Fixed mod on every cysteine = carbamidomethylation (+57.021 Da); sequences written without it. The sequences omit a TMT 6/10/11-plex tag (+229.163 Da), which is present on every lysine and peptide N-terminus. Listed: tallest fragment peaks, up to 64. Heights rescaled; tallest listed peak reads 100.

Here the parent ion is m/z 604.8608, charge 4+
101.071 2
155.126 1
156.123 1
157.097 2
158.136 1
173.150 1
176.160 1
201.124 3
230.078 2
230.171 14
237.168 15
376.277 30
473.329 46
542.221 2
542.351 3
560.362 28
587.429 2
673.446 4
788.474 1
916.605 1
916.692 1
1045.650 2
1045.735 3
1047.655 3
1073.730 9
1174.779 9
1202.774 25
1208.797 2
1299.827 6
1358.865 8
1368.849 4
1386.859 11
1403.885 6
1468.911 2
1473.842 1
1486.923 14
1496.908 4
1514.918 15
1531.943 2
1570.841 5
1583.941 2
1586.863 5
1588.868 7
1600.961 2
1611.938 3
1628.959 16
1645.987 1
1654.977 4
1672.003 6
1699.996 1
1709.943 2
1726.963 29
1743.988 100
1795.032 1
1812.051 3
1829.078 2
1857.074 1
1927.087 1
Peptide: KKEEPSQNDISPK [almost certain, 99%]
Modified residues: only the fixed ones; Elemental formula: C95[13C]16H186N22[15N]4O32; Theoretical neutral mass: 2415.4145 Da; Precursor error: -0.2 ppm; Intensity explained: 87%; Protein's organism: Homo sapiens; Measured neutral mass: 2415.414 Da
Fragment annotation:
mz,ion
101.071,Q immonium
201.124,internal IS
230.078,internal ND
230.171,intact tag
237.168,y2++
376.277,y1+
473.329,y2+
542.221,internal PSQND
542.351,y3-H2O+
560.362,y3+
587.429,b1+
673.446,y4+
788.474,y5+
916.692,a2+
1045.735,a3+
1073.730,b3+
1174.779,a4+
1202.774,b4+
1299.827,b5+
1358.865,a6+
1368.849,b6-H2O+
1386.859,b6+
1486.923,a7+
1496.908,b7-H2O+
1514.918,b7+
1600.961,a8+
1611.938,b8-NH3+
1628.959,b8+
1726.963,b9-NH3+
1743.988,b9+
1829.078,a10+
1857.074,b10+
1927.087,b11-NH3+

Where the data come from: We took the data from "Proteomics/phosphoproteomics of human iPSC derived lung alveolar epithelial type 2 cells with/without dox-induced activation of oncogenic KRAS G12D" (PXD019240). The origin of the sample is Homo sapiens. Experimental condition: strain: iPSC line with NKX2-1 GFP and SFTPC tdTomato reporters; material: iPSC-derived alveolar epithelial type 2 cells; genotype: doxycycline-inducible KRAS G12D in AAVS1; extract: whole proteome; tmt mix: doxycycline vs vehicle. The peptides result from digestion with trypsin. Instrument of acquisition: Q Exactive HF-X. Fragment peaks have been charge-reduced to 1+ wherever their charge could be determined.